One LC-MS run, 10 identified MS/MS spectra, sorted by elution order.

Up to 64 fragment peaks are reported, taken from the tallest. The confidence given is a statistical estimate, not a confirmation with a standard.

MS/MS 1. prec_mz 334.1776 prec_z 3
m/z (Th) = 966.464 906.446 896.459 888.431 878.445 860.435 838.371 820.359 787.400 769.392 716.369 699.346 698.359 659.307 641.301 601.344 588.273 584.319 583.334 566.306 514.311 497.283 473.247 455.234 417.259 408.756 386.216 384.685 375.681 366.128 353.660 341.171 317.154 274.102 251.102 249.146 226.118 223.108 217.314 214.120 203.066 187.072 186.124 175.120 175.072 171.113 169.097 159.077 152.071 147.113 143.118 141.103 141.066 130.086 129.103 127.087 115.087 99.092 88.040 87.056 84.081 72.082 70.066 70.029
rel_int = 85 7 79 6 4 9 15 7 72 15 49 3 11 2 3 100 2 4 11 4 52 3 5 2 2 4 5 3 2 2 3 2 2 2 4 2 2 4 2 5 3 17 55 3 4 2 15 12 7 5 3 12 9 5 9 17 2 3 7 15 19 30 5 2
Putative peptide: NVADSPRNK (prob. 99%)
Formula: C40H69N15O15
Theoretical neutral mass: 999.5098 Da
Mass error: +1.2 ppm
Explained intensity: 61%
Source protein: Translocating chain-associated membrane protein 1 (TRAM1, Q15629)
Residues: 361-369
Peaks accounted for: 147.113: y1 +K; 417.259: y3 +RN; 514.311: y4 +P; 601.344: y5 +S; 716.369: y6 +D; 787.400: y7 +A; 214.120: b2 +NV; 129.103: y1-H2O; 130.086: y1-NH3; 497.283: y4-NH3; 249.146: y4-NH3 2+; 583.334: y5-H2O; 584.319: y5-NH3; 698.359: y6-H2O; 699.346: y6-NH3; 769.392: y7-H2O; 87.056: a1; 186.124: a2; 143.118: int. VA-CO; 159.077: int. AD-CO; 171.113: int. VA; 175.072: int. DS-CO; 187.072: int. AD; 203.066: int. DS; 274.102: int. ADS; 455.234: int. SPRN; 70.066: imm. P; 72.082: imm. V; 84.081: imm. K-NH3; 88.040: imm. D

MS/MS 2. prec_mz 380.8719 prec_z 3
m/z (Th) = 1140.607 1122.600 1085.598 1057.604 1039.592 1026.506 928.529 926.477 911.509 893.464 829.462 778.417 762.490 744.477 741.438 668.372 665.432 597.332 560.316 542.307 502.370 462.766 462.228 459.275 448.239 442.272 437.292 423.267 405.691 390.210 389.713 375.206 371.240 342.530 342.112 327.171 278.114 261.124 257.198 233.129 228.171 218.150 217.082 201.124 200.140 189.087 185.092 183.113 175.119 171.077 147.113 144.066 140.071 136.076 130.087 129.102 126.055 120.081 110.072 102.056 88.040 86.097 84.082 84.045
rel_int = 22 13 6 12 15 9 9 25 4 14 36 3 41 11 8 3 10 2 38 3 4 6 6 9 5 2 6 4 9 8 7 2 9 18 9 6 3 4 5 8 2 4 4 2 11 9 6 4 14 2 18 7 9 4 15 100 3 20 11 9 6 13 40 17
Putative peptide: DTKQAHELAK (prob. 99%)
Formula: C48H81N15O17
Theoretical neutral mass: 1139.5935 Da
Mass error: +0.3 ppm
Explained intensity: 47%
Source protein: GTPase NRas (NRAS, P01111)
Residues: 126-135
Peaks accounted for: 147.113: y1 +K; 218.150: y2 +A; 597.332: y5 +HEL; 668.372: y6 +A; 462.766: y8 2+ +KQ; 342.530: y9 3+ +T; 217.082: b2 +DT; 405.691: b7 2+; 462.228: b8 2+ +L; 129.102: y1-H2O; 130.087: y1-NH3; 200.140: y2-H2O; 201.124: y2-NH3; 442.272: y4-H2O; 778.417: y7-H2O; 389.713: y7-H2O 2+; 390.210: y7-NH3 2+; 327.171: b3-H2O; 88.040: a1; 189.087: a2; 1140.607: p; 84.045: imm. E-H2O; 84.082: imm. K-NH3; 86.097: imm. L/I; 102.056: imm. E; 110.072: imm. H

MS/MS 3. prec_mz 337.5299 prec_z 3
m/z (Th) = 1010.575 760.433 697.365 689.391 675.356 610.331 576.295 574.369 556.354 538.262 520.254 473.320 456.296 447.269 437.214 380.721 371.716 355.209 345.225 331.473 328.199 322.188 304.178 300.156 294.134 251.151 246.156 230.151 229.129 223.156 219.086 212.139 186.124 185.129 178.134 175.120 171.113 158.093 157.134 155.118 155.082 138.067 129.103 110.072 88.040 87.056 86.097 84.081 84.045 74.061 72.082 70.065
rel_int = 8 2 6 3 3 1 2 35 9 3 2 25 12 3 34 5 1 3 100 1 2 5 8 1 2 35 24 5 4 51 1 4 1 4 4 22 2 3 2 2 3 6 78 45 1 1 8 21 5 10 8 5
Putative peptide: HIADTKVAR (prob. 99%)
Formula: C43H75N15O13
Theoretical neutral mass: 1009.5669 Da
Mass error: +1.0 ppm
Explained intensity: 80%
Source protein: Eukaryotic translation initiation factor 3 subunit L (EIF3L, Q9Y262)
Residues: 529-537
Peaks accounted for: 175.120: y1 +R; 246.156: y2 +A; 345.225: y3 +V; 473.320: y4 +K; 574.369: y5 +T; 689.391: y6 +D; 760.433: y7 +A; 380.721: y7 2+; 251.151: b2 +HI; 322.188: b3 +A; 437.214: b4 +D; 538.262: b5 +T; 158.093: y1-NH3; 229.129: y2-NH3; 328.199: y3-NH3; 456.296: y4-NH3; 556.354: y5-H2O; 371.716: y7-H2O 2+; 304.178: b3-H2O; 520.254: b5-H2O; 223.156: a2; 1010.575: p; 157.134: int. IA-CO; 171.113: int. VA; 185.129: int. IA; 212.139: int. TK-H2O; 230.151: int. TK; 300.156: int. IAD; 72.082: imm. V; 74.061: imm. T; 84.081: imm. K-NH3; 86.097: imm. L/I; 88.040: imm. D; 110.072: imm. H

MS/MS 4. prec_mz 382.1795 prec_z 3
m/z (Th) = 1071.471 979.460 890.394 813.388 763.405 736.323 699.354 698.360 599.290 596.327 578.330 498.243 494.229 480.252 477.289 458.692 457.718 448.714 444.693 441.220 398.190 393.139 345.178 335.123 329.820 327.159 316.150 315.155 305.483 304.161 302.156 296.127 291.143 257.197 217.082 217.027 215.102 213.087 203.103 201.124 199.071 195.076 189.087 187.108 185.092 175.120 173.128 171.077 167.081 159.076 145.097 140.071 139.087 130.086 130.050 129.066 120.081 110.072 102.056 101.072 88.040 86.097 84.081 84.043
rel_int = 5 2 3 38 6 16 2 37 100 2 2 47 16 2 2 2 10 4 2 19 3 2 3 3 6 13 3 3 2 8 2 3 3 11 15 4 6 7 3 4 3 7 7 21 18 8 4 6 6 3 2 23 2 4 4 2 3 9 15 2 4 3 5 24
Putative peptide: ETTDVTGHER (prob. 99%)
Formula: C45H73N15O20
Theoretical neutral mass: 1143.5156 Da
Mass error: +0.9 ppm
Explained intensity: 64%
Source protein: Coiled-coil domain-containing protein R3HCC1L (R3HCC1L, Q7Z5L2)
Residues: 151-160
Peaks accounted for: 175.120: y1 +R; 304.161: y2 +E; 441.220: y3 +H; 498.243: y4 +G; 599.290: y5 +T; 698.360: y6 +V; 813.388: y7 +D; 457.718: y8 2+ +T; 305.483: y8 3+; 291.143: y5-H2O 2+; 398.190: y7-H2O 2+; 448.714: y8-H2O 2+; 213.087: b2-H2O; 102.056: a1; 203.103: a2; 159.076: int. TG; 173.128: int. VT-CO; 187.108: int. DV-CO; 189.087: int. TD-CO; 199.071: int. TD-H2O; 201.124: int. VT; 215.102: int. DV; 217.082: int. TD; 316.150: int. TDV; 88.040: imm. D; 110.072: imm. H

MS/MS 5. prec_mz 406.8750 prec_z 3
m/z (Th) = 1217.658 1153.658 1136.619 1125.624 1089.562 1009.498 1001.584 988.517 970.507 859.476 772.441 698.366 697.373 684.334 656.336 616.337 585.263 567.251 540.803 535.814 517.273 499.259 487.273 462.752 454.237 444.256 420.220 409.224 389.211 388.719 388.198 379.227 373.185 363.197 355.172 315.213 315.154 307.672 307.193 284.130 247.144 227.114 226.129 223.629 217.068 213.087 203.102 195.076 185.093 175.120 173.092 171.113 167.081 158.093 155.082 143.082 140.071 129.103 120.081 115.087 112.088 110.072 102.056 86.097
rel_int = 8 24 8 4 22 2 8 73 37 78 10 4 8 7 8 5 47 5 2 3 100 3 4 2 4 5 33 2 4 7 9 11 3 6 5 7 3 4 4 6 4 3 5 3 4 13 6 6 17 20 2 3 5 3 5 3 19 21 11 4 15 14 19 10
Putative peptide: ETESRVPGSTR (prob. 99%)
Formula: C48H83N17O20
Theoretical neutral mass: 1217.6000 Da
Mass error: +2.6 ppm
Explained intensity: 64%
Source protein: Nesprin-2 (SYNE2, Q8WXH0)
Residues: 6813-6823
Peaks accounted for: 175.120: y1 +R; 363.197: y3 +ST; 420.220: y4 +G; 517.273: y5 +P; 616.337: y6 +V; 772.441: y7 +R; 859.476: y8 +S; 988.517: y9 +E; 1089.562: y10 +T; 158.093: y1-NH3; 499.259: y5-H2O; 970.507: y9-H2O; 213.087: b2-H2O; 585.263: b5-H2O; 684.334: b6-H2O; 102.056: a1; 203.102: a2; 155.082: int. PG; 355.172: int. ESR-H2O; 373.185: int. ESR; 112.088: imm. R-NH3

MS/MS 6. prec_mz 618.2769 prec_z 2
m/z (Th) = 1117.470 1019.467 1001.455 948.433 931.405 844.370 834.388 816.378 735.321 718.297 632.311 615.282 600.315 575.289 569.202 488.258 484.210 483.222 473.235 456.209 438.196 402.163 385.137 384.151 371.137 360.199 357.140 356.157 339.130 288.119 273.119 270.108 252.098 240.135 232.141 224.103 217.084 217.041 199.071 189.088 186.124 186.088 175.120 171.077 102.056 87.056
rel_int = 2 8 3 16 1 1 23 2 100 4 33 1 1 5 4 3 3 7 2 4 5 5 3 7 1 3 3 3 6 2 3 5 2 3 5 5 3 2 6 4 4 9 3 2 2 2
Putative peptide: ESANVCGSQQGR (prob. 99%)
Formula: C46H78N18O20S
Theoretical neutral mass: 1234.5360 Da
Mass error: +2.6 ppm
Explained intensity: 84%
Source protein: L-dopachrome tautomerase (DCT, P40126)
Residues: 47-58
Peaks accounted for: 175.120: y1 +R; 232.141: y2 +G; 360.199: y3 +Q; 488.258: y4 +Q; 575.289: y5 +S; 632.311: y6 +G; 735.321: y7 +C; 834.388: y8 +V; 948.433: y9 +N; 1019.467: y10 +A; 217.084: b2 +ES; 288.119: b3 +A; 402.163: b4 +N; 615.282: y6-NH3; 718.297: y7-NH3; 816.378: y8-H2O; 931.405: y9-NH3; 1001.455: y10-H2O; 199.071: b2-H2O; 270.108: b3-H2O; 384.151: b4-H2O; 385.137: b4-NH3; 483.222: b5-H2O; 102.056: a1; 189.088: a2; 186.088: int. AN; 273.119: int. SAN; 87.056: imm. N

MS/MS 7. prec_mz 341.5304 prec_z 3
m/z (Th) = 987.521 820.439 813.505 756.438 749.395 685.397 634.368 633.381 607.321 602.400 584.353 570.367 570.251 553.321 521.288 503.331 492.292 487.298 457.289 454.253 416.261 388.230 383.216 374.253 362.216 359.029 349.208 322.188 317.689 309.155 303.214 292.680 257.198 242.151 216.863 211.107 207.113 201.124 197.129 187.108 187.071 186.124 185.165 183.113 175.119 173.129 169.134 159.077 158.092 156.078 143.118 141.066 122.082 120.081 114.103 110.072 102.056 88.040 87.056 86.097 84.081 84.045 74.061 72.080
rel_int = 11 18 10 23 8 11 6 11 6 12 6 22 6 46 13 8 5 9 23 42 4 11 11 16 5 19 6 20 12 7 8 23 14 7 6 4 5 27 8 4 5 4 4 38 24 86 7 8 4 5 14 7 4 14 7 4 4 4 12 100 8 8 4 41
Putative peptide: EVAGIVAARH (prob. 95%)
Formula: C44H75N15O13
Theoretical neutral mass: 1021.5669 Da
Mass error: +2.4 ppm
Explained intensity: 33%
Source protein: Cytosolic acyl coenzyme A thioester hydrolase (ACOT7, O00154)
Residues: 256-265
Peaks accounted for: 156.078: y1 +H; 383.216: y3 +AR; 454.253: y4 +A; 553.321: y5 +V; 362.216: y7 2+ +GI; 211.107: b2-H2O; 102.056: a1; 201.124: a2; 242.151: int. AGI; 72.080: imm. V; 84.045: imm. E-H2O; 86.097: imm. L/I; 110.072: imm. H
Likely interfering peptide: SLADIM(+15.99)AKR/3 at m/z 340.86, with 175.119: y1; 303.214: y2; 374.253: y3; 521.288: y4; 634.368: y5; 749.395: y6; 820.439: y7

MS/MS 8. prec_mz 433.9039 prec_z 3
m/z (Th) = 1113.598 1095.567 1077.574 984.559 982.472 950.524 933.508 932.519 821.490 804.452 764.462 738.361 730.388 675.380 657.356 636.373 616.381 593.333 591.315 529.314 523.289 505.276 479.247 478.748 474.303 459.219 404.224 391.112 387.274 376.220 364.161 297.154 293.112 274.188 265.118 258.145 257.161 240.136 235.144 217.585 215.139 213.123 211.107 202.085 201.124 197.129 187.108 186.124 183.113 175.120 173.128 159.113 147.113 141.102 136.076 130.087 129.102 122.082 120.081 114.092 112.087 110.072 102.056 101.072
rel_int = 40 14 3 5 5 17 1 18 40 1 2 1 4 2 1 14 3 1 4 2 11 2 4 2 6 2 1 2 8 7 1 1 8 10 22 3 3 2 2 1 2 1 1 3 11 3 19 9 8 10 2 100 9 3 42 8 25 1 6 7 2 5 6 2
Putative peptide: SVYEGKIFTQK (prob. 99%)
Formula: C60H94N14O18
Theoretical neutral mass: 1298.6871 Da
Mass error: +2.2 ppm
Explained intensity: 74%
Source protein: Protein ELYS (AHCTF1, Q8WYP5)
Residues: 1415-1425
Peaks accounted for: 147.113: y1 +K; 376.220: y3 +TQ; 523.289: y4 +F; 636.373: y5 +I; 764.462: y6 +K; 821.490: y7 +G; 950.524: y8 +E; 1113.598: y9 +Y; 187.108: b2 +SV; 129.102: y1-H2O; 130.087: y1-NH3; 257.161: y2-H2O; 258.145: y2-NH3; 505.276: y4-H2O; 932.519: y8-H2O; 933.508: y8-NH3; 159.113: a2; 186.124: int. GK; 265.118: int. YE-CO; 293.112: int. YE; 101.072: imm. Q; 102.056: imm. E; 120.081: imm. F; 136.076: imm. Y

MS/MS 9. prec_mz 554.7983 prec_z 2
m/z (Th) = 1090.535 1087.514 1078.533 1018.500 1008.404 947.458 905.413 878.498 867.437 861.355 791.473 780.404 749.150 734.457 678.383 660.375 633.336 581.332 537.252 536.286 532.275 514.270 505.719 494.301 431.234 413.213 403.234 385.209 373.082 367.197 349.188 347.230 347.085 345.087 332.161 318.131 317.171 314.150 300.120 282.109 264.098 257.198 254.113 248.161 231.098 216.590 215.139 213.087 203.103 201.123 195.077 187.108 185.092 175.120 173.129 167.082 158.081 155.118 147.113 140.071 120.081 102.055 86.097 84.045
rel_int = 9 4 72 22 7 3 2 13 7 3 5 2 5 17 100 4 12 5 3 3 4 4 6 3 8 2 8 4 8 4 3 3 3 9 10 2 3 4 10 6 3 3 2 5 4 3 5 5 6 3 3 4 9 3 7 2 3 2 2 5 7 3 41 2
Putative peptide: ETSLPSFVTK (prob. 99%)
Formula: C50H81N11O17
Theoretical neutral mass: 1107.5812 Da
Mass error: +0.8 ppm
Explained intensity: 49%
Source protein: Protein prenyltransferase alpha subunit repeat-containing protein 1 (PTAR1, Q7Z6K3)
Residues: 153-162
Peaks accounted for: 147.113: y1 +K; 248.161: y2 +T; 347.230: y3 +V; 494.301: y4 +F; 581.332: y5 +S; 678.383: y6 +P; 791.473: y7 +L; 878.498: y8 +S; 231.098: b2 +ET; 318.131: b3 +S; 660.375: y6-H2O; 213.087: b2-H2O; 300.120: b3-H2O; 102.055: a1; 203.103: a2; 167.082: int. PS-H2O; 173.129: int. SL-CO; 185.092: int. PS; 201.123: int. SL; 314.150: int. PSF-H2O; 332.161: int. PSF; 385.209: int. SLPS; 532.275: int. PSFVT; 84.045: imm. E-H2O; 86.097: imm. L/I; 120.081: imm. F

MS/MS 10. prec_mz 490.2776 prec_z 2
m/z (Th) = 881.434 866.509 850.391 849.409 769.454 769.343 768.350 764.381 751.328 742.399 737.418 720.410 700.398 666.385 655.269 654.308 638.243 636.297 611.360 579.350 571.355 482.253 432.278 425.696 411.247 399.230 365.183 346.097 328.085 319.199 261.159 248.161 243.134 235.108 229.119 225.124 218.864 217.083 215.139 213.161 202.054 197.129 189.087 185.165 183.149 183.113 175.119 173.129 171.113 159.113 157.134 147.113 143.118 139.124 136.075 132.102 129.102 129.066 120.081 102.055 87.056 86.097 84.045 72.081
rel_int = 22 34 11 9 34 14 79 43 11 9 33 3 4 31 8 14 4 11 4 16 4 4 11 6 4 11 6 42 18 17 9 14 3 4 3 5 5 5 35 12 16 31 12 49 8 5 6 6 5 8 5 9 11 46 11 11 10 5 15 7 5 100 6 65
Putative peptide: ELASFLATK (prob. 99%)
Formula: C45H74N10O14
Theoretical neutral mass: 978.5386 Da
Mass error: +2.1 ppm
Explained intensity: 29%
Source protein: Phosphopentomutase (PGM2, Q96G03)
Residues: 449-457
Peaks accounted for: 147.113: y1 +K; 248.161: y2 +T; 319.199: y3 +A; 432.278: y4 +L; 579.350: y5 +F; 666.385: y6 +S; 737.418: y7 +A; 243.134: b2 +EL; 129.102: y1-H2O; 225.124: b2-H2O; 102.055: a1; 215.139: a2; 84.045: imm. E-H2O; 86.097: imm. L/I; 120.081: imm. F

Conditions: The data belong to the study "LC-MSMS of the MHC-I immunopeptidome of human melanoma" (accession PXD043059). Sample: Homo sapiens. Sample details: extract: MHC class I immunoprecipitated peptides. These are peptides measured without any protease digest. Data were collected on orbitrap.